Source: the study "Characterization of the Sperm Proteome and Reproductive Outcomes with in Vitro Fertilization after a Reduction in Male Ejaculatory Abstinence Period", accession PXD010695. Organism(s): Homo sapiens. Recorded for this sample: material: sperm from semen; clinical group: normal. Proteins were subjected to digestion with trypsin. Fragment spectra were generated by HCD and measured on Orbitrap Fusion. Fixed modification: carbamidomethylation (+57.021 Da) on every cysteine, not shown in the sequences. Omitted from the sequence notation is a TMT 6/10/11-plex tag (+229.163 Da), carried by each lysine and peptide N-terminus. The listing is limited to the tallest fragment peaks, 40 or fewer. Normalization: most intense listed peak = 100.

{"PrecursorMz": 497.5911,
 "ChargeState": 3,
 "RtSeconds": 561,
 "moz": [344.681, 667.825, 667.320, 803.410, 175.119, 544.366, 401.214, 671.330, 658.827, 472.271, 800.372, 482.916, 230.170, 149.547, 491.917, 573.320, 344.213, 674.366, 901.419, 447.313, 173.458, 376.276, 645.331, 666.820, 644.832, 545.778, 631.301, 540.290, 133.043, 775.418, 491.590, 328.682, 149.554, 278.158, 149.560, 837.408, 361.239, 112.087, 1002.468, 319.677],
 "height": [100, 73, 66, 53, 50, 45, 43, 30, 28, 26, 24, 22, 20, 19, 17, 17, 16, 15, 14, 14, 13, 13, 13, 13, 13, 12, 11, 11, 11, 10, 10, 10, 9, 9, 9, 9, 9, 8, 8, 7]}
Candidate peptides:
1. NQTTEMRPER 99%
Modified residues: only the fixed ones
Calculated mass: 1489.7510 Da
Mass error: +0.3 ppm
Explained intensity: 57%
Bond coverage: 7 of 9
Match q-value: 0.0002
From protein: Cornulin (CRNN, Q9UBG3)
Organism: Homo sapiens
Fragment matches: 344.681 y_5^2, 803.410 b_5, 175.119 y_1, 401.214 y_3, 671.330 y_5-NH3, 658.827 b_9^2, 472.271 b_2, 800.372 y_6-NH3, 230.170 cleaved tag, 491.917 precursor-NH3^3, 573.320 b_3, 344.213 b_1, 674.366 b_4, 901.419 y_7-NH3, 545.778 b_7^2, 540.290 y_4-NH3, 775.418 a_5, 491.590 precursor-H2O^3, 112.087 Imm-R-NH3, 1002.468 y_8-NH3